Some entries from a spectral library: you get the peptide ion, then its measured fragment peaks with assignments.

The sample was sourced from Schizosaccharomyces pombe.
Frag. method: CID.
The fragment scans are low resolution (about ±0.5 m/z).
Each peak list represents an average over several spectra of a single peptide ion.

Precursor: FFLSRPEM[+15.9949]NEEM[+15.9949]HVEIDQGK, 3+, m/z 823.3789
```text
314.2, 28 (y3-H2O)
315.2, 33
332.3, 51 (y3)
447.2, 23 (y4)
463.5, 19
505.1, 25
537.2, 28
560.4, 37 (y5)
635.1, 14
651.3, 21 (b5)
652.4, 15
689.5, 84 (y6)
690.4, 38 (y6 isotope)
699.0, 15
725.9, 27
741.5, 16
742.4, 15
750.1, 25
752.9, 16
754.4, 15
755.4, 20
757.6, 19
759.6, 20
762.6, 39
763.5, 34
772.3, 16
773.6, 28
775.1, 26
778.5, 16
780.2, 27
781.1, 192
787.7, 17
788.1, 72
789.5, 30
791.0, 52
792.1, 30
792.9, 33
796.3, 88 (y13++)
797.0, 120
798.1, 24
802.4, 999
805.4, 86
806.1, 24
809.0, 41
812.0, 54
813.8, 46
814.6, 18
841.3, 26
844.7, 22
849.4, 20
858.7, 58
859.7, 19
876.8, 35
877.6, 29
890.6, 102 (b14++)
891.4, 38
909.4, 15
923.1, 38
923.8, 27
925.5, 40 (y8)
946.4, 21
947.5, 19
955.0, 50 (b15++)
955.8, 34
958.2, 17
980.4, 14
988.6, 16
990.4, 17
999.2, 24
1000.3, 14
1005.1, 21
1005.9, 22
1008.4, 13
1011.6, 51 (b16++)
1021.5, 15
1031.1, 15
1031.6, 18
1037.2, 169
1038.1, 61
1047.2, 15
1056.6, 40
1060.2, 24
1069.0, 262 (b17++)
1070.0, 132
1070.7, 49
1072.3, 16
1078.6, 24
1087.8, 52
1089.5, 18
1101.4, 25
1125.0, 15
1129.7, 24
1133.3, 22 (b18++)
1138.6, 23 (b9)
1161.6, 20
1162.0, 20
1267.3, 17
1268.5, 26
1396.5, 32
1397.7, 32
```
Confidence: 0.99

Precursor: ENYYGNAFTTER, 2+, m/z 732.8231
```text
226.2, 33
243.9, 38
304.2, 69 (y2)
335.0, 30
361.1, 63
389.2, 215 (b3-H2O)
390.2, 36
405.3, 187 (y3)
406.4, 48 (y3 isotope)
407.2, 77 (b3)
488.2, 44 (y4-H2O)
503.9, 29
506.3, 631 (y4)
507.2, 96 (y4 isotope)
508.2, 37
521.7, 40
524.3, 87
525.3, 49
529.8, 92 (y9++)
535.2, 33
542.1, 32
552.1, 178 (b4-H2O)
553.2, 69
570.2, 42 (b4)
573.3, 119
592.2, 36
602.6, 59
609.3, 98 (b5-H2O)
611.3, 164 (y10++)
627.2, 37 (b5)
635.3, 63 (y5-H2O)
644.2, 79
645.6, 38
653.3, 788 (y5)
654.4, 116 (y5 isotope)
659.8, 47
661.2, 29
670.9, 40
673.4, 33
678.5, 71
679.4, 320
680.0, 179
683.3, 57
688.5, 59
690.5, 64
691.3, 42
693.7, 37
696.3, 84
697.4, 167
697.9, 65
701.1, 77
701.9, 133
706.1, 576
706.8, 124
707.8, 56
715.0, 901
716.0, 91
724.2, 479
725.5, 56
777.4, 61
778.3, 52
794.3, 655 (b7-H2O)
795.3, 233
796.2, 51
803.1, 32
812.2, 45
816.7, 51
820.1, 31
821.5, 38
838.4, 216 (y7)
839.4, 68 (y7 isotope)
843.6, 33
877.4, 41 (y8-H2O)
878.4, 167 (y8-NH3)
879.3, 48 (y8-NH3 isotope)
895.4, 999 (y8)
896.5, 250 (y8 isotope)
897.5, 30
911.9, 38
924.5, 48
925.1, 42
935.8, 42
941.2, 177
942.4, 158
943.3, 146
959.5, 48 (b8)
960.3, 32
1025.4, 31
1041.4, 58 (y9-NH3)
1042.4, 81 (b9-H2O)
1043.1, 53
1058.5, 497 (y9)
1059.4, 124 (y9 isotope)
1060.4, 32
1104.4, 86
1125.4, 35
1126.3, 42
1221.5, 127 (y10)
1222.6, 46 (y10 isotope)
1255.4, 34
```
Confidence: 0.99

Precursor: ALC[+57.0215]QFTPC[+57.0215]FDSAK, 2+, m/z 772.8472
```text
320.4, 23
420.3, 78
421.4, 28
423.0, 27
436.1, 43
504.5, 26
520.3, 32
537.2, 25
561.5, 40
567.4, 53
573.2, 82
581.8, 65
590.2, 68
592.1, 44
593.2, 32
603.0, 111
609.1, 20
615.2, 38
620.2, 309 (b5)
626.4, 24
632.5, 54
642.1, 56
646.3, 53
650.2, 71
663.1, 46
666.3, 43
667.6, 36
668.7, 32
671.8, 139 (y11-H2O++)
672.4, 163
676.0, 40
679.3, 32
680.7, 427 (y11++)
682.4, 81
686.0, 84
692.9, 54
693.9, 23
698.1, 72
699.0, 100
703.0, 206
704.3, 168 (b6-NH3)
713.3, 23
719.3, 32
721.2, 460 (b6)
722.2, 132 (b6 isotope)
727.2, 73 (y6)
737.4, 118 (y12++)
738.4, 42
742.0, 78
746.1, 40
750.8, 63
754.3, 245
755.2, 378
756.2, 152
760.0, 162
763.6, 357 (p-H2O++)
764.4, 143
800.3, 44 (b7-H2O)
824.3, 999 (y7)
825.4, 334 (y7 isotope)
846.2, 115
925.3, 511 (y8)
945.2, 120
978.2, 43 (b8)
990.6, 22
1037.9, 64
1043.2, 27
1067.6, 31
1072.3, 235 (y9)
1073.3, 176 (y9 isotope)
1143.1, 35
1183.3, 57
1200.4, 137 (y10)
1201.3, 86 (y10 isotope)
1240.8, 24
1381.4, 25 (b12-NH3)
1398.2, 66
```
Confidence: 0.99

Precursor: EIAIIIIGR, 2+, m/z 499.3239
```text
175.0, 57
199.4, 66
226.1, 63
232.1, 195 (y2)
243.1, 113 (b2)
257.2, 50
287.9, 58
295.2, 57
297.2, 208
302.9, 47
304.2, 45
311.3, 77
314.2, 76 (b3)
315.0, 53
325.1, 55
339.1, 129
345.2, 264 (y3)
353.1, 72
369.3, 72
371.2, 46
379.3, 44
381.2, 316
385.0, 50
390.4, 69
392.8, 72
395.7, 74
409.3, 411 (b4-H2O)
417.2, 66
423.7, 50
425.2, 58
426.3, 151
427.4, 111
437.4, 67
439.3, 81
440.2, 78
446.2, 126
451.5, 95
453.4, 87
455.0, 97
458.4, 597 (y4)
461.3, 53
462.4, 204
463.3, 97
467.4, 54
469.0, 94
471.0, 87
472.5, 126
473.5, 87
475.7, 68
477.2, 146
478.2, 108
479.3, 70
481.2, 784
482.3, 191
483.6, 69
484.5, 156
486.9, 149
487.9, 85
488.9, 162
490.1, 431 (p-H2O++)
490.8, 179
492.8, 203
522.3, 299 (b5-H2O)
523.2, 57 (b5-H2O isotope)
551.9, 53
560.6, 99
571.5, 999 (y5)
572.5, 96 (y5 isotope)
577.9, 73
580.3, 53
584.8, 57
585.5, 49
591.4, 56
593.6, 66
611.9, 87
618.9, 116
621.0, 108
622.7, 60
623.4, 60
635.2, 206
641.7, 163
647.7, 151
649.4, 62
651.2, 52
653.5, 155 (b6)
655.4, 60
658.1, 70
659.5, 168
668.3, 98
672.5, 121
683.3, 115
684.3, 98
685.4, 102
693.5, 48
748.4, 92
755.6, 130 (y7)
768.5, 50
770.4, 207
771.6, 202
823.6, 49 (b8)
```
Confidence: 0.99